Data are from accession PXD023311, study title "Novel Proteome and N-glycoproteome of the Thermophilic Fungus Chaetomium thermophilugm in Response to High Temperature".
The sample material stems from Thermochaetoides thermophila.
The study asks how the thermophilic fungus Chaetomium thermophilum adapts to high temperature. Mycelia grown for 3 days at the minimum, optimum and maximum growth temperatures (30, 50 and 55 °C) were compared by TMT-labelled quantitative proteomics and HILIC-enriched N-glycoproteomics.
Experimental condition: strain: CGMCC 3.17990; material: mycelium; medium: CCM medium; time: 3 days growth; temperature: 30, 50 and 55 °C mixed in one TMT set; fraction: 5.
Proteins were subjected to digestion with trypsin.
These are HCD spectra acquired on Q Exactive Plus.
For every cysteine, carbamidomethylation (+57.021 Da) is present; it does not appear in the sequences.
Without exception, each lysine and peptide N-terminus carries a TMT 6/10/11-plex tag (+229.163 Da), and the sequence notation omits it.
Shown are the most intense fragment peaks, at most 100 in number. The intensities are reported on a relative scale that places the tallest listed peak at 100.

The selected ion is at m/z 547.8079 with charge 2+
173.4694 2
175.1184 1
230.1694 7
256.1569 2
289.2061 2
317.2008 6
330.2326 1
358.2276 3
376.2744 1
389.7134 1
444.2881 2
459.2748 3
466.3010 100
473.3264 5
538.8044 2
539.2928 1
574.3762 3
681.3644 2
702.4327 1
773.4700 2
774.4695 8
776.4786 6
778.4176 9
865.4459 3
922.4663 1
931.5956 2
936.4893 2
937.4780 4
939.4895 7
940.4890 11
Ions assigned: 175.12 y(1); 230.17 whole tag; 289.21 a(1); 317.20 b(1); 389.71 y(7) 2+; 538.80 prec-H2O 2+; 539.29 prec-NH3 2+; 681.36 y(6); 778.42 y(7)
Sequences that fit: {"SPPPPQSR": "90%"}
Calculated mass: 1093.6083 Da; Mass error: -6.4 ppm; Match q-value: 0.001; Observed mass: 1093.601 Da